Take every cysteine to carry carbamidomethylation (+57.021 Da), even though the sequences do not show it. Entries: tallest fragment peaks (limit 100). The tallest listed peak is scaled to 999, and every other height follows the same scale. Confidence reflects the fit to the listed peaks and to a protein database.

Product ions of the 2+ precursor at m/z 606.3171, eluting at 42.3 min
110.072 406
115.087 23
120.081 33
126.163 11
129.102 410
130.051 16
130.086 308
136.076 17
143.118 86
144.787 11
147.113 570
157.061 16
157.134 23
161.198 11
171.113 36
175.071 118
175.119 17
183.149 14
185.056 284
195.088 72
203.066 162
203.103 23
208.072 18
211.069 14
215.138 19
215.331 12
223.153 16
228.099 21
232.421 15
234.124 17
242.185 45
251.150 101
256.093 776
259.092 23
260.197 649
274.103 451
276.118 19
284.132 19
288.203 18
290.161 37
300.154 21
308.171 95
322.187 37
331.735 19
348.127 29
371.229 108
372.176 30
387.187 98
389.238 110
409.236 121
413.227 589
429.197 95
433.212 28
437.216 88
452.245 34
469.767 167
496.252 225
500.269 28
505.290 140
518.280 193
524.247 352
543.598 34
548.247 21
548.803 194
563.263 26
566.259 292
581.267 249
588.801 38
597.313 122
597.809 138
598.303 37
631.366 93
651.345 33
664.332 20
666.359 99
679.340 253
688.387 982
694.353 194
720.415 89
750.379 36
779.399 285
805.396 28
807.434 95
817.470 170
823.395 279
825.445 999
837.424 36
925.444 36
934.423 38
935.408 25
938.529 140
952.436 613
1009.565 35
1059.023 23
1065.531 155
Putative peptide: DSALHGIEELK, confident, 99%
Chemical formula: C52H86N14O19
Calculated monoisotopic mass: 1210.6194 Da
Precursor error: +0.2 ppm
Intensity explained: 83%
Cleavages seen: 10 of 10
Taxon: Homo sapiens
Residues the ladder does not order: none
Fragment annotation: 110.072 imm(H); 129.102 y1-H2O; 130.086 y1-NH3; 143.118 int(GI-CO); 147.113 y1; 171.113 int(GI); 175.071 a2; 185.056 b2-H2O; 195.088 int(HG); 203.066 b2; 223.153 int(LH-CO); 242.185 y2-H2O; 251.150 int(LH); 256.093 b3-H2O; 259.092 int(EE); 260.197 y2; 274.103 b3; 300.154 int(GIE); 308.171 int(LHG); 322.187 int(ALH); 371.229 y3-H2O; 372.176 int(IEE); 387.187 b4; 389.238 y3; 413.227 y7^2; 429.197 int(GIEE); 437.216 int(HGIE); 469.767 y8^2; 496.252 a5; 500.269 y4-H2O; 505.290 y9^2; 518.280 y4; 524.247 b5; 548.803 y10^2; 581.267 b6; 597.313 precursor-H2O^2; 597.809 precursor-NH3^2; 631.366 y5; 666.359 a7; 688.387 y6; 694.353 b7; 807.434 y7-H2O; 823.395 b8; 825.445 y7; 934.423 b9-H2O; 938.529 y8; 952.436 b9; 1009.565 y9

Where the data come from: Source species: Homo sapiens. MS/MS fragmentation: HCD.